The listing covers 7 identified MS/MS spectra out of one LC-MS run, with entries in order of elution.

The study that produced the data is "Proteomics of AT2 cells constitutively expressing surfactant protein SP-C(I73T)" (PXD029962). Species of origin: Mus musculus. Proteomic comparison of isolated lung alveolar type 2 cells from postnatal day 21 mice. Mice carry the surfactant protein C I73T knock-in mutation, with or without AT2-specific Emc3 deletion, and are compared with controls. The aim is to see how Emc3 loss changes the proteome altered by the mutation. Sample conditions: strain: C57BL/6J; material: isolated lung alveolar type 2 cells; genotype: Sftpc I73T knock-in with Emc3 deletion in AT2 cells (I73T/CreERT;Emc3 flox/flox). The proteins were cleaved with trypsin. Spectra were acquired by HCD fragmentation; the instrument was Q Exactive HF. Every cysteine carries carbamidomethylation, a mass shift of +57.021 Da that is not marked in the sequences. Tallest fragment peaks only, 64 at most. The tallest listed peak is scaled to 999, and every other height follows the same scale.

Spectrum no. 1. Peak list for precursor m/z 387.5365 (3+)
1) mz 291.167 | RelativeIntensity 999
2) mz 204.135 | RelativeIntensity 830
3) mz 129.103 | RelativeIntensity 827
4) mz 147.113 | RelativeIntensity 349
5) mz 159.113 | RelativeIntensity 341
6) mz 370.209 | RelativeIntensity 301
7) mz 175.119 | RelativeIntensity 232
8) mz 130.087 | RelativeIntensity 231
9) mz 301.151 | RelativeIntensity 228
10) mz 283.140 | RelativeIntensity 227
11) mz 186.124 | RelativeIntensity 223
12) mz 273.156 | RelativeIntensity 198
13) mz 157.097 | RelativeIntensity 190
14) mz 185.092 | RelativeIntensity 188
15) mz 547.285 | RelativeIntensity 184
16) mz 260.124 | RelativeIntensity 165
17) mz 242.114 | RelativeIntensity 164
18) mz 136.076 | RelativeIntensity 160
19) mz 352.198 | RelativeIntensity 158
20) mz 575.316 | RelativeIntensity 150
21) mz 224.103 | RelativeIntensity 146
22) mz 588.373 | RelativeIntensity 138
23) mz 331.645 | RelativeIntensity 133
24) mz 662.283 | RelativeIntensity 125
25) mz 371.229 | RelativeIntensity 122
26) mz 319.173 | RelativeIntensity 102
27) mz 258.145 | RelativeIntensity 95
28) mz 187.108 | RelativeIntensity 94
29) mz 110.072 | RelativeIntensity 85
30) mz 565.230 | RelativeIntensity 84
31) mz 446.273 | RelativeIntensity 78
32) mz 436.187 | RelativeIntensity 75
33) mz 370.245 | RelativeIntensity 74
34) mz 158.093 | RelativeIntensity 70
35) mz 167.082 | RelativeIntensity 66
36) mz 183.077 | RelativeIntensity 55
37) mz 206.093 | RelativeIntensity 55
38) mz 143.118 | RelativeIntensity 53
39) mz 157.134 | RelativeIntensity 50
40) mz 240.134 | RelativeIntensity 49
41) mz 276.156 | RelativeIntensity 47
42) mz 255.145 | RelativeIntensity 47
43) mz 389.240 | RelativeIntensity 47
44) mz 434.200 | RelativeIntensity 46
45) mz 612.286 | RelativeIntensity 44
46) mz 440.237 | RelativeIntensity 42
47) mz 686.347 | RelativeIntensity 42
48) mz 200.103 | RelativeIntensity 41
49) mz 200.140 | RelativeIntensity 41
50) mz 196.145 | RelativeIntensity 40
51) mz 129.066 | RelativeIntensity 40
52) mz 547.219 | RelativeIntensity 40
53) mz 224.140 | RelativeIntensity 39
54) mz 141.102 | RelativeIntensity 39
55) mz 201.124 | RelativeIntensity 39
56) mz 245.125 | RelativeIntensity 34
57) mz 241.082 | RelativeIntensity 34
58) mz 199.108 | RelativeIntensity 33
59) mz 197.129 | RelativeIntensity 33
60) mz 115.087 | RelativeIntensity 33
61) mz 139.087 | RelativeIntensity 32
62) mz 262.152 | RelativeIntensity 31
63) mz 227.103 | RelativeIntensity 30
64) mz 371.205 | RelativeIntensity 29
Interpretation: VASDLDRQEK (probable, 90%)
Bond coverage: 3 of 9
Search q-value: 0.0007
Protein: Periplakin (Ppl, Q9R269)
What each peak is:
147.113 → y1+
276.156 → y2+
258.145 → b3+
129.103 → y1-H2O+
130.087 → y1-NH3+
240.134 → b3-H2O+
143.118 → a2+

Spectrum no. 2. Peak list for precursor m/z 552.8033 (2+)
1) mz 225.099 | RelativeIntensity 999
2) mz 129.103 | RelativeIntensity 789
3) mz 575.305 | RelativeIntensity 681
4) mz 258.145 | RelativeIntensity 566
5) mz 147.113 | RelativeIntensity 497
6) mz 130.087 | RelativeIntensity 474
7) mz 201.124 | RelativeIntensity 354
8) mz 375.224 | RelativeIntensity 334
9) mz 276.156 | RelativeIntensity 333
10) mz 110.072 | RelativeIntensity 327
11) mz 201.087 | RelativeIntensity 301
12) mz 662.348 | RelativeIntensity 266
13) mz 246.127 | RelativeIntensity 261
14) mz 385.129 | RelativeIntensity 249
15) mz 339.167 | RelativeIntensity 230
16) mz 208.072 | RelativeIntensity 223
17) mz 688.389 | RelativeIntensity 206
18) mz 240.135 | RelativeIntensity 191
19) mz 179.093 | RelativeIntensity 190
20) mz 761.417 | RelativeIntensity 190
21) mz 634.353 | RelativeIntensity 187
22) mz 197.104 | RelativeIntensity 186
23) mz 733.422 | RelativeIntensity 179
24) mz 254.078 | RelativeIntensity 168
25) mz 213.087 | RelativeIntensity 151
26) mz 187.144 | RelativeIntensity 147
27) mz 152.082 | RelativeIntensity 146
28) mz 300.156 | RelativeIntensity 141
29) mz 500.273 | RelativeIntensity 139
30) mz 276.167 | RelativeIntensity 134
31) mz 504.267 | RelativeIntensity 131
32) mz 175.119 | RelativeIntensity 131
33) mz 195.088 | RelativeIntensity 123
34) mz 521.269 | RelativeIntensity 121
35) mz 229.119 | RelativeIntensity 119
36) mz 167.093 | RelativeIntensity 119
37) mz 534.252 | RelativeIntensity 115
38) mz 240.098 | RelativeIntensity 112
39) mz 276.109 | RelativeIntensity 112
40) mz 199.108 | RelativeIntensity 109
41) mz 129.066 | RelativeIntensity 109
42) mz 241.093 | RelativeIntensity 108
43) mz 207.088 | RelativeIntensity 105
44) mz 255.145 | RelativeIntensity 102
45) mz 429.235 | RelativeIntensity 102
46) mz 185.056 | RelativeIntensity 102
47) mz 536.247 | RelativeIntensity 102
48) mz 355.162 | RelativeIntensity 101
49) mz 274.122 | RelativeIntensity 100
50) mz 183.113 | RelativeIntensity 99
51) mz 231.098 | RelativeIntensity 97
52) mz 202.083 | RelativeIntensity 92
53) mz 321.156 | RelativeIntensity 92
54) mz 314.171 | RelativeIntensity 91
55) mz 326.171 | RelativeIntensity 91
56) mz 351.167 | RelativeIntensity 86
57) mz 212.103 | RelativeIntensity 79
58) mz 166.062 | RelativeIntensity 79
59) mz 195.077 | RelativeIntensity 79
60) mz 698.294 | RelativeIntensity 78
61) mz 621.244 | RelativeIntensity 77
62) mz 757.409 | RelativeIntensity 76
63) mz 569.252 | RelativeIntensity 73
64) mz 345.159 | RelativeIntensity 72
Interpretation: ETLVKEETR (probable, 90%)
Bond coverage: 6 of 8
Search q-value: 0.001
Protein: Advanced glycosylation end product-specific receptor (Ager, Q62151)
What each peak is:
175.119 → y1+
276.167 → y2+
534.252 → y4+
662.348 → y5+
761.417 → y6+
231.098 → b2+
213.087 → b2-H2O+
326.171 → b3-H2O+

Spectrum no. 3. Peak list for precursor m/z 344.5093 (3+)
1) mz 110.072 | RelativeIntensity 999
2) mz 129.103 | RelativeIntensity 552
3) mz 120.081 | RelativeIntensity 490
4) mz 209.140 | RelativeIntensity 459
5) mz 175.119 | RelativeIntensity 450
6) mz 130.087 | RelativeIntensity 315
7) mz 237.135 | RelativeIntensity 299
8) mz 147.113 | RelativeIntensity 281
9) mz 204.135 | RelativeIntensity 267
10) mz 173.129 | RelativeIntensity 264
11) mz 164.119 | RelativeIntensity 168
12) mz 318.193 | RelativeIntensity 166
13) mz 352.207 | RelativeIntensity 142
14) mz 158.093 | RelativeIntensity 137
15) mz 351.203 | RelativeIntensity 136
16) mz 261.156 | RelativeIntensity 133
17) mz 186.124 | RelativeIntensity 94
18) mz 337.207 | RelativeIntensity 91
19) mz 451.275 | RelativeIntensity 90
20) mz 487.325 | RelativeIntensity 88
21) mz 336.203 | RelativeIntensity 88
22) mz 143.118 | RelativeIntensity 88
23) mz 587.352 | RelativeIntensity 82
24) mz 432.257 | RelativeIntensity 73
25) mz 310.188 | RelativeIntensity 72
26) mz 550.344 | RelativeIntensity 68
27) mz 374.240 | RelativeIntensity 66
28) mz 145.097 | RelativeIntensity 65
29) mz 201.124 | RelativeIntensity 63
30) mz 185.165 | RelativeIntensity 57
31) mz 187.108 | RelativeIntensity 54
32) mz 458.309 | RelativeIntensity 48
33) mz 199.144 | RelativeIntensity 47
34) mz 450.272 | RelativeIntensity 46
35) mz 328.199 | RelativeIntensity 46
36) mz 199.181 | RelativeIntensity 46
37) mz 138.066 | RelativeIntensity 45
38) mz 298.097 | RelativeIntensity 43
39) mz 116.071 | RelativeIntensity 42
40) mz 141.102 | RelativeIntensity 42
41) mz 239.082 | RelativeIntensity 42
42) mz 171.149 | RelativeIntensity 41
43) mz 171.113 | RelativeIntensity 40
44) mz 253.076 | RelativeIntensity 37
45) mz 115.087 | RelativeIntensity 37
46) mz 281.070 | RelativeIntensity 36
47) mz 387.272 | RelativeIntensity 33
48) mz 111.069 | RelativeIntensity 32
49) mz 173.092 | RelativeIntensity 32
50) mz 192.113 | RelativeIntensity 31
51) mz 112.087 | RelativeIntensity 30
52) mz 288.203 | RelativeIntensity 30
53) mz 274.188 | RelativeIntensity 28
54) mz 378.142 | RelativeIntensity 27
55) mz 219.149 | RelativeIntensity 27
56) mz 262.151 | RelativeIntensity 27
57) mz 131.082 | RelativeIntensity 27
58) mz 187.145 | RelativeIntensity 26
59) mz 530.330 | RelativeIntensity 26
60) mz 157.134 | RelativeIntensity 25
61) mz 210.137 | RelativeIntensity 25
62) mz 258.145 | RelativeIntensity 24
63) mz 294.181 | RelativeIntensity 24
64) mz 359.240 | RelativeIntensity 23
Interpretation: FCHEALVR (secure, 98%)
Bond coverage: 5 of 7
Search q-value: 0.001
Protein: Tyrosine-protein phosphatase non-receptor type 23 (Ptpn23, Q6PB44)
What each peak is:
175.119 → y1+
274.188 → y2+
387.272 → y3+
458.309 → y4+
587.352 → y5+
294.181 → y5++
158.093 → y1-NH3+
110.072 → Imm-H
112.087 → Imm-R-NH3
120.081 → Imm-F

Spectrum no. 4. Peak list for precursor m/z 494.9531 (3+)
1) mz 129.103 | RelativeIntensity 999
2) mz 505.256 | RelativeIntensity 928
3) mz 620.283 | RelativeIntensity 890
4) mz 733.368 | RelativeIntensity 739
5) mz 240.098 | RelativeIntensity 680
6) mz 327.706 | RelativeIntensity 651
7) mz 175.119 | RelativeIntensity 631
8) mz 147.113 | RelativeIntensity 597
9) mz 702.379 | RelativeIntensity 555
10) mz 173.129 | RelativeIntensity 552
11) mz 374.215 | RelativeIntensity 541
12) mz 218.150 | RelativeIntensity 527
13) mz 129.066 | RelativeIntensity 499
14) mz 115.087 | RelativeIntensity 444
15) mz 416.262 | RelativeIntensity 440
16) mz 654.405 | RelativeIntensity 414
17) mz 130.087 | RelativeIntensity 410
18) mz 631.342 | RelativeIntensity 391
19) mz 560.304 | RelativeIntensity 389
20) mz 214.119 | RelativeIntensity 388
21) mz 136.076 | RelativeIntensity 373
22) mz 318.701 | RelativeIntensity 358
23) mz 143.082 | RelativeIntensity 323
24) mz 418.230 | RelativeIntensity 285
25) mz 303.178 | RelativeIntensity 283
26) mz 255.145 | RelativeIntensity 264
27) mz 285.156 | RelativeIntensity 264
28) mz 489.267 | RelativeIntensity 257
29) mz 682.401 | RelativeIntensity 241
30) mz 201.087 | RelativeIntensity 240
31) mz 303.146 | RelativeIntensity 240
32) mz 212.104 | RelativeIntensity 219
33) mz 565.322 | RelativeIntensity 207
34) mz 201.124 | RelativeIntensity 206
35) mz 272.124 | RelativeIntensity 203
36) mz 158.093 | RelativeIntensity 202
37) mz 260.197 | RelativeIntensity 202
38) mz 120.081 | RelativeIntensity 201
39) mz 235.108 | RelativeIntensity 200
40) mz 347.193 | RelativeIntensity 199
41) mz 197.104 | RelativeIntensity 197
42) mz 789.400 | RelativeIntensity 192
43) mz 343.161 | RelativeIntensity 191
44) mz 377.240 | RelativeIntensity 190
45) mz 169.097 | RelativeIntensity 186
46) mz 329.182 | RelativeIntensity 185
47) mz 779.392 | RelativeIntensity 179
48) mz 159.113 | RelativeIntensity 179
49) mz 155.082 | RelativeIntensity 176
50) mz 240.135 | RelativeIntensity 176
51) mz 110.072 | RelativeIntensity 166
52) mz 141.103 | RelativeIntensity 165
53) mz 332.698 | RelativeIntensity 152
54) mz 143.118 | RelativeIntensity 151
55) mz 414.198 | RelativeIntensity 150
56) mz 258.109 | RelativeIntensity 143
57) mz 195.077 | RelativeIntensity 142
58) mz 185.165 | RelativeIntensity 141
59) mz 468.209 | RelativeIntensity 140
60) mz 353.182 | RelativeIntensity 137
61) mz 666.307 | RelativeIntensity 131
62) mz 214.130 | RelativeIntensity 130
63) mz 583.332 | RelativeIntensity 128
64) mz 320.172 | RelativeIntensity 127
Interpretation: GRKPGSVVAAAAAEAK (secure, 99%)
Bond coverage: 11 of 15
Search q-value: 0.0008
Protein: Methyl-CpG-binding protein 2 (Mecp2, Q9Z2D6)
What each peak is:
147.113 → y1+
218.150 → y2+
347.193 → y3+
418.230 → y4+
489.267 → y5+
560.304 → y6+
631.342 → y7+
702.379 → y8+
214.130 → b2+
583.332 → b6+
682.401 → b7+
129.103 → y1-H2O+
130.087 → y1-NH3+
201.124 → y2-NH3+
329.182 → y3-H2O+
197.104 → b2-NH3+
565.322 → b6-H2O+
332.698 → b7-H2O++
654.405 → a7+
214.119 → internal AAA
272.124 → internal AAE
285.156 → internal AAAA
343.161 → internal AAAE

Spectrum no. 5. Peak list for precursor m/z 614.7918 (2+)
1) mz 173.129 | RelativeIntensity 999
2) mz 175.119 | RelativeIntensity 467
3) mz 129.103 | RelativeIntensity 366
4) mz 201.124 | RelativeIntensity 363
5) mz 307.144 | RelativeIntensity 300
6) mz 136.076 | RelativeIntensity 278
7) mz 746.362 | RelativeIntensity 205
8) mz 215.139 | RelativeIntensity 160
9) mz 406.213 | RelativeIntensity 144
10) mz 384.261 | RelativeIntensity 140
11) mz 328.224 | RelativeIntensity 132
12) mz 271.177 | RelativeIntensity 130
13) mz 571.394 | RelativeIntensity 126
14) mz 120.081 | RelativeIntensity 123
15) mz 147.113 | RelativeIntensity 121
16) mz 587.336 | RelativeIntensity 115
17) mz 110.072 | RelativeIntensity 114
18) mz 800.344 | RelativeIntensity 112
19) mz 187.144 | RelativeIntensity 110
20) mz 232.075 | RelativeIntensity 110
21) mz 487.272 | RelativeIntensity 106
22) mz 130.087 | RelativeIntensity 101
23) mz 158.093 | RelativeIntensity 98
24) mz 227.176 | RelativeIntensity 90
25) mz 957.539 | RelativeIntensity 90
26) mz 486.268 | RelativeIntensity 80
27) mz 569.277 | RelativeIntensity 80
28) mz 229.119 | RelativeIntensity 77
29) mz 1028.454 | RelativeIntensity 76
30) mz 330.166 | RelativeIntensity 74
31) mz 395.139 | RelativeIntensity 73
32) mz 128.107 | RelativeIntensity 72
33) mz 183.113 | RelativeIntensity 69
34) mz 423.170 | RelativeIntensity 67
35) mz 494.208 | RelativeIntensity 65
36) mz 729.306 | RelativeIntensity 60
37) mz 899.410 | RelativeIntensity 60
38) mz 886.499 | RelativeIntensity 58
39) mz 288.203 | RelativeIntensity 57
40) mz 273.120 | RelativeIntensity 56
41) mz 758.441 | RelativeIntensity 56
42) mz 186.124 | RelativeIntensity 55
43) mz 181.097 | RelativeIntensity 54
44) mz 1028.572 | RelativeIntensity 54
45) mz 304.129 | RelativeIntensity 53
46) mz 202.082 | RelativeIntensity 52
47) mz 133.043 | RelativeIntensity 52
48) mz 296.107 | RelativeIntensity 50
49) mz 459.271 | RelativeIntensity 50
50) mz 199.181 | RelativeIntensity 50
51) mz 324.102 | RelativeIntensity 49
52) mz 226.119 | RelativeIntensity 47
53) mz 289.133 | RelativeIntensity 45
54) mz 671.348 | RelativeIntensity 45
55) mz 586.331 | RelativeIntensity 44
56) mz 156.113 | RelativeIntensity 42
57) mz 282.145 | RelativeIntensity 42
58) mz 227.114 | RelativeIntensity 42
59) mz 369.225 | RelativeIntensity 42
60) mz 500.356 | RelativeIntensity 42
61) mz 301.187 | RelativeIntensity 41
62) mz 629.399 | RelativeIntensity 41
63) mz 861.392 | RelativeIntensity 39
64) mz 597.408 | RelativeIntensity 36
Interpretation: TVEVACYVCK (secure, 99%)
Bond coverage: 8 of 9
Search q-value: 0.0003
Protein: Dual specificity mitogen-activated protein kinase kinase 4 (Map2k4, P47809)
What each peak is:
147.113 → y1+
307.144 → y2+
406.213 → y3+
569.277 → y4+
729.306 → y5+
800.344 → y6+
899.410 → y7+
1028.454 → y8+
201.124 → b2+
330.166 → b3+
129.103 → y1-H2O+
130.087 → y1-NH3+
289.133 → y2-H2O+
183.113 → b2-H2O+
173.129 → a2+
395.139 → internal ACY
423.170 → internal CYV
494.208 → internal VACY
133.043 → Imm-C(cam)
136.076 → Imm-Y

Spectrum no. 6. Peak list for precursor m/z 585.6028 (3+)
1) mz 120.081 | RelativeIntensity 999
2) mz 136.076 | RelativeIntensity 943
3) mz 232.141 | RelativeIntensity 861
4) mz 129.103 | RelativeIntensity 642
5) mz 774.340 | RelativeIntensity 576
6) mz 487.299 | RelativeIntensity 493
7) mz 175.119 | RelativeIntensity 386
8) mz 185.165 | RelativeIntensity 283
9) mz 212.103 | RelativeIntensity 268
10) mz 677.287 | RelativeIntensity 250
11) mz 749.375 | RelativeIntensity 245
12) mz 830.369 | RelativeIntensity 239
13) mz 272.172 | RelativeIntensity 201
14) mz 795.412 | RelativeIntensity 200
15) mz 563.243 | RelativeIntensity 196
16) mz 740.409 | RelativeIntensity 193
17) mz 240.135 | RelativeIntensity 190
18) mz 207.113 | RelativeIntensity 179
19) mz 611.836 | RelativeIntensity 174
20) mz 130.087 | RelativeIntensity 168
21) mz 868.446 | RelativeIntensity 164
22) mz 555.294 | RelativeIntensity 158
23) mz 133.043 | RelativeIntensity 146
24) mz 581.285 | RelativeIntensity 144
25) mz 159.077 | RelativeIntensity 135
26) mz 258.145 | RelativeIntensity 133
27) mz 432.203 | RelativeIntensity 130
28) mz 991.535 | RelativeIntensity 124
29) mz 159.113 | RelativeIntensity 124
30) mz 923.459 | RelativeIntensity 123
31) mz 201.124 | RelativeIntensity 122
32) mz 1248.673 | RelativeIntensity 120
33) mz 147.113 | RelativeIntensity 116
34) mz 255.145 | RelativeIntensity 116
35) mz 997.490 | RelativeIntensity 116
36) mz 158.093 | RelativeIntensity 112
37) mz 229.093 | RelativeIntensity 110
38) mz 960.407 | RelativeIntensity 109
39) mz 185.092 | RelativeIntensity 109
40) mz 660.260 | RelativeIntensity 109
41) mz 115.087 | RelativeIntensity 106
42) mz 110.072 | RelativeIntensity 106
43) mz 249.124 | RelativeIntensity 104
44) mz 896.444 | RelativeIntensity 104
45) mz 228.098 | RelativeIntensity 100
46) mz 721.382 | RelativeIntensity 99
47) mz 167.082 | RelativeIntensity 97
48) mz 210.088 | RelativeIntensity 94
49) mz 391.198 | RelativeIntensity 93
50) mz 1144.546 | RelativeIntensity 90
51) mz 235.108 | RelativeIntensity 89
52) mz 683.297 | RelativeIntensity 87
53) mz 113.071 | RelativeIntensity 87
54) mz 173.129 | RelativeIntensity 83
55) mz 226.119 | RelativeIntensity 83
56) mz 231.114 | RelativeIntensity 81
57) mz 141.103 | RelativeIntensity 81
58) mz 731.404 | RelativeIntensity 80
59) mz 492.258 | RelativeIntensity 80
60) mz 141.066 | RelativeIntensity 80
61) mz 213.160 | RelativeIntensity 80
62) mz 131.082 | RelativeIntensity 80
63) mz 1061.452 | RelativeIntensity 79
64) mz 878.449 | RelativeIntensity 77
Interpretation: ASSVTTFTGEPNMCPR (secure, 98%)
Bond coverage: 9 of 15
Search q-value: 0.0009
Protein: Cysteine-rich protein 2 (Crip2, Q9DCT8)
What each peak is:
175.119 → y1+
272.172 → y2+
432.203 → y3+
563.243 → y4+
677.287 → y5+
774.340 → y6+
960.407 → y8+
1061.452 → y9+
159.077 → b2+
158.093 → y1-NH3+
255.145 → y2-NH3+
660.260 → y5-NH3+
141.066 → b2-H2O+
228.098 → b3-H2O+
131.082 → a2+
120.081 → Imm-F
133.043 → Imm-C(cam)

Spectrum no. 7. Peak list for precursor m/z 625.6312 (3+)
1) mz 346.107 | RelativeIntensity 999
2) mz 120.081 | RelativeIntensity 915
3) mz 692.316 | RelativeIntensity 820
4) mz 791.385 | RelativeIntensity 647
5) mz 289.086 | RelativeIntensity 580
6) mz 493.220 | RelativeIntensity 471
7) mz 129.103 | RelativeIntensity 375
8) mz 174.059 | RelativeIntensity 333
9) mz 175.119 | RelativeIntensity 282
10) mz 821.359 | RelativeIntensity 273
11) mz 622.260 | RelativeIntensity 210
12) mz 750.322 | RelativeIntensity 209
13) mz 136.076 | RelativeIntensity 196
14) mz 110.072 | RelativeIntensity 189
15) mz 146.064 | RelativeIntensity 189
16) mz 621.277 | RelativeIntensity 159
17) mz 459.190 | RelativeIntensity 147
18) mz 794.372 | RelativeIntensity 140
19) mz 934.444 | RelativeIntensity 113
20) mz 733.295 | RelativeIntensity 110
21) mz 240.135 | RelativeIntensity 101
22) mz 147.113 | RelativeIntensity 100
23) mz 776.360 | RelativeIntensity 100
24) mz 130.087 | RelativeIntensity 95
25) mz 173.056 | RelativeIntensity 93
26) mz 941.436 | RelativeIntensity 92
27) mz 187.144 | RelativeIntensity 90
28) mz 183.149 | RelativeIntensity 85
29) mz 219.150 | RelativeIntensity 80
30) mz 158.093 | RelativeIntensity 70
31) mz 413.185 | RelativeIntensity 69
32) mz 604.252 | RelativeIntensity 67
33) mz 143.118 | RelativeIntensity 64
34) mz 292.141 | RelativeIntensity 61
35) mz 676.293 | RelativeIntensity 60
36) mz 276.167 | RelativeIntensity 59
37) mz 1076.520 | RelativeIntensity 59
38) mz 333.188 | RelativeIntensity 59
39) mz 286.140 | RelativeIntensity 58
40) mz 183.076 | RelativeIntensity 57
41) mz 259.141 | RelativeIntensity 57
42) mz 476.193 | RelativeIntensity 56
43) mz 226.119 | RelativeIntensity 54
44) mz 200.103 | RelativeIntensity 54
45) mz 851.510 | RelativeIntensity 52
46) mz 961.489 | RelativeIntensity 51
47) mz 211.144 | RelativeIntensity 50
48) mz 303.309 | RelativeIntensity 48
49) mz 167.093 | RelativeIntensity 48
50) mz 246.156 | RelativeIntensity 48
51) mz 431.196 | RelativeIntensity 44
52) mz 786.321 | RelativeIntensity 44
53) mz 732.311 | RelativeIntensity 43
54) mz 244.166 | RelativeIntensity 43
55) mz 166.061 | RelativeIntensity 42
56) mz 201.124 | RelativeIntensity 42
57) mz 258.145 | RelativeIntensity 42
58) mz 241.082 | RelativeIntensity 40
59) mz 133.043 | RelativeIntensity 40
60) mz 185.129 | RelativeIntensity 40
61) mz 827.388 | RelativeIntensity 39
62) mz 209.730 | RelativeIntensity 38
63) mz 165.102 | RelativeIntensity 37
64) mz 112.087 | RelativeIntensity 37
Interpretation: KTSDFNTFLAQEGCTR (secure, 99%)
Bond coverage: 8 of 15
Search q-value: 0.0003
Protein: Cysteine and histidine-rich domain-containing protein 1 (Chordc1, Q9D1P4)
What each peak is:
175.119 → y1+
276.167 → y2+
493.220 → y4+
622.260 → y5+
750.322 → y6+
821.359 → y7+
934.444 → y8+
794.372 → b7+
941.436 → b8+
158.093 → y1-NH3+
259.141 → y2-NH3+
476.193 → y4-NH3+
604.252 → y5-H2O+
732.311 → y6-H2O+
733.295 → y6-NH3+
676.293 → b6-NH3+
776.360 → b7-H2O+
112.087 → Imm-R-NH3
120.081 → Imm-F
133.043 → Imm-C(cam)